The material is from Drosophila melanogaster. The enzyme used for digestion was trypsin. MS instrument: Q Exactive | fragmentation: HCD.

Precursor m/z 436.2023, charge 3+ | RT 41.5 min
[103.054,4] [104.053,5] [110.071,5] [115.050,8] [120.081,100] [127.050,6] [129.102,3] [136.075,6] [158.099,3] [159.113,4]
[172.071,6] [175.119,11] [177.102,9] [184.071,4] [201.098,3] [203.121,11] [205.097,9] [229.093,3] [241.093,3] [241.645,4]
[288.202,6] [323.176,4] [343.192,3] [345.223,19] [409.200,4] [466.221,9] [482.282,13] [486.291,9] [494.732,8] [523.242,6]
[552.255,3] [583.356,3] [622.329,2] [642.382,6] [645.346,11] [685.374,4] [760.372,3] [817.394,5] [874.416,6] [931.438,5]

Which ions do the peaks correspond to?
175.119: y1, 288.202: y2, 345.223: y3, 482.282: y4, 241.645: y4++, 645.346: y5, 323.176: y5++, 760.372: y6, 817.394: y7, 409.200: y7++, 874.416: y8, 931.438: y9, 466.221: y9++, 494.732: y10++, 523.242: y11++, 205.097: b2, 177.102: a2, 115.050: GG internal, 172.071: GGG internal, 229.093: GGGG internal, 110.071: imm. H, 120.081: imm. F, 136.075: imm. Y

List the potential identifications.
* FGGGGGGGDYHGIR	99%

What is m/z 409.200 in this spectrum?
The peak at m/z 409.200 is the ion y7++, which here means the last 7 residues (GDYHGIR), charge 2+.

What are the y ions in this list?
y1, y2, y3, y4, y5, y6, y7, y8, y9, y10 and y11.

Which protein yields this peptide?
ATP-dependent RNA helicase p62 (Rm62, P19109), residues 179 to 192.

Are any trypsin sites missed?
Missed sites: 0.